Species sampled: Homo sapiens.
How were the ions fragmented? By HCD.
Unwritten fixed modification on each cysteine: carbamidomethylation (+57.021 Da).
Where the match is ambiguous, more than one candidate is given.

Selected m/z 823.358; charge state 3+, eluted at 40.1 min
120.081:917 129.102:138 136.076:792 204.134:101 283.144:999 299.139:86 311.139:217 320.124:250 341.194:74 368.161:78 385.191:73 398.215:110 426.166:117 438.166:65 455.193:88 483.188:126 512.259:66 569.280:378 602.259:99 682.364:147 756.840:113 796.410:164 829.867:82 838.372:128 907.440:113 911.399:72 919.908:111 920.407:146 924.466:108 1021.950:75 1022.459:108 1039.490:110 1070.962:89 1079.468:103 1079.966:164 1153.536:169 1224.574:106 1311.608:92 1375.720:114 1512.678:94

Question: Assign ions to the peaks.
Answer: {"204.134": "y2", "341.194": "y3", "398.215": "y4", "512.259": "y5", "569.280": "y6", "682.364": "y7", "796.410": "y8", "924.466": "y9", "1039.490": "y10", "1153.536": "y11", "1224.574": "y12", "1311.608": "y13", "1512.678": "y15", "756.840": "y15++", "838.372": "y16++", "919.908": "y17++", "1021.950": "y19++", "1079.468": "y20++", "311.139": "b2", "426.166": "b3", "483.188": "b4", "129.102": "y1-H2O", "907.440": "y9-NH3", "1022.459": "y10-NH3", "829.867": "y16-NH3++", "911.399": "y17-NH3++", "1070.962": "y20-NH3++", "283.144": "a2", "455.193": "a4", "320.124": "internal N[Deamidated]GF", "368.161": "internal GFY", "120.081": "Imm-F", "136.076": "Imm-Y", "920.407": "y17++ isotope", "1079.966": "y20++ isotope"}

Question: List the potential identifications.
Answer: {"FYN[Deamidated]GFYYSNSANDQNLGNGHGK": "99%"}

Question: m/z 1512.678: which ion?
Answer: That peak, m/z 1512.678, is y15: the last 15 residues (SNSANDQNLGNGHGK), charge 1+.